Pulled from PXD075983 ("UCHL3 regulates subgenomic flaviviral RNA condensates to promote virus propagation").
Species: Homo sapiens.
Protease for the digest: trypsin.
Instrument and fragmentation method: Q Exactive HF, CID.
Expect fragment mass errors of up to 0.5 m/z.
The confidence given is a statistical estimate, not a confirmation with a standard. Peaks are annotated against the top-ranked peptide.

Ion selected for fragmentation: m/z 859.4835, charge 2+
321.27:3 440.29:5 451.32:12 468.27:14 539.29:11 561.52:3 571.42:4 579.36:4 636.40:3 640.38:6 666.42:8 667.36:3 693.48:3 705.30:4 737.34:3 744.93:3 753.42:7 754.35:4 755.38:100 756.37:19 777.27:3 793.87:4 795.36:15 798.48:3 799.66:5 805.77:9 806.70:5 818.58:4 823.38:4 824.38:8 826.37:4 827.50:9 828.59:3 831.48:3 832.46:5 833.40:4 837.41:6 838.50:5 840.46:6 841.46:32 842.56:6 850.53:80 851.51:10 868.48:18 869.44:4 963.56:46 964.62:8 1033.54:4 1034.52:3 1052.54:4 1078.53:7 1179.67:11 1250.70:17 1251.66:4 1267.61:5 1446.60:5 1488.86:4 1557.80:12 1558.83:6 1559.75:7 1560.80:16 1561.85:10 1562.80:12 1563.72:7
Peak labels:
y1 +K(+304.21) 451.32
y2 +Q 579.36
y3 +S 666.42
y4 +S 753.42
y6 +IP 963.56
y7 +D 1078.53
y8 +T 1179.67
y9 +A 1250.70
b1 +(+304.21)-Y 468.27
b2 +A 539.29
b3 +T 640.38
b4 +D 755.38
b5 +I 868.48
b7 +PS 1052.54
b9 +SQ 1267.61
y5-18 832.46
b4-18 737.34
a1 440.29
a5 840.46
y3 M+1 667.36
y4 M+1 754.35
b4 M+1 756.37
b5 M+1 869.44
y6 M+1 964.62
y9 M+1 1251.66
Interpretation: (+304.21)-YATDIPSSQK(+304.21)
Posterior probability: 99%
Mods: a TMTpro tag on the N-terminus and a TMTpro tag on K10
Chemical formula: C64[13C]14H126N14[15N]4O24
Error: -1.1 ppm
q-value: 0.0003
Organism: Homo sapiens